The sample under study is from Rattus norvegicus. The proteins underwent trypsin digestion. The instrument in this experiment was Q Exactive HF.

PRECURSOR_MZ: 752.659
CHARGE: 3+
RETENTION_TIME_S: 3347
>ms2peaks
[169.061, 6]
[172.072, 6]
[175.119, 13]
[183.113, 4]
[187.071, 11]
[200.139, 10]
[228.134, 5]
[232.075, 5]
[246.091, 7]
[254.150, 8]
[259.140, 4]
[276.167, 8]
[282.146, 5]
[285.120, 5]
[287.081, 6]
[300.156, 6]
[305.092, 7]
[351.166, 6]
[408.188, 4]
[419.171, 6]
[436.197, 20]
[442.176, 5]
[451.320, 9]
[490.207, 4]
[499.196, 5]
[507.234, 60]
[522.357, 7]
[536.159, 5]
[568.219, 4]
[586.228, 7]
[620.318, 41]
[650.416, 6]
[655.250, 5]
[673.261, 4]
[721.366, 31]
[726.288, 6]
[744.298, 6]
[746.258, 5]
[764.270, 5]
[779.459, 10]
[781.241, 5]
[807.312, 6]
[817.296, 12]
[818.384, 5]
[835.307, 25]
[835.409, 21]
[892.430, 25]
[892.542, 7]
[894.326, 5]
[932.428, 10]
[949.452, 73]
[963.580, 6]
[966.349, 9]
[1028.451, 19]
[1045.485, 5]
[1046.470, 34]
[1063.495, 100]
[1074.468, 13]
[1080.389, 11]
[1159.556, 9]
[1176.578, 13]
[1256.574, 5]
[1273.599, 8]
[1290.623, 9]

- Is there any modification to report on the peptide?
  Yes; carbamidomethylation on C4, carbamidomethylation on C7 and carbamidomethylation on C19.

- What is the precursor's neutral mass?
  By the relation M = (m/z − 1.00728) × 3, M is 2254.955 Da.

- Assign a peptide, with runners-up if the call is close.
  EGIC[Carbamidomethyl]GSC[Carbamidomethyl]AMNINGGNTLAC[Carbamidomethyl]TR (confident)

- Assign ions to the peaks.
  175.119 y1
276.167 y2
436.197 y3
507.234 y4
620.318 y5
721.366 y6
835.409 y7
892.430 y8
949.452 y9
1063.495 y10
1176.578 y11
1290.623 y12
187.071 b2
300.156 b3
764.270 b7
835.307 b8
966.349 b9
1080.389 b10
259.140 y2-NH3
419.171 y3-NH3
490.207 y4-NH3
818.384 y7-NH3
932.428 y9-NH3
1045.485 y10-H2O
1046.470 y10-NH3
1159.556 y11-NH3
1273.599 y12-NH3
169.061 b2-H2O
282.146 b3-H2O
442.176 b4-H2O
499.196 b5-H2O
586.228 b6-H2O
746.258 b7-H2O
817.296 b8-H2O
807.312 a8
172.072 int(NG)
200.139 int(NI-CO)
228.134 int(NI)
232.075 int(C[Carbamidomethyl]A)
246.091 int(MN)
287.081 int(C[Carbamidomethyl]GS-H2O)
305.092 int(C[Carbamidomethyl]GS)

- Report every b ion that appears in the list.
  b2, b3, b7, b8, b9 and b10.

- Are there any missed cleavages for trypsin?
  Missed cleavages: none.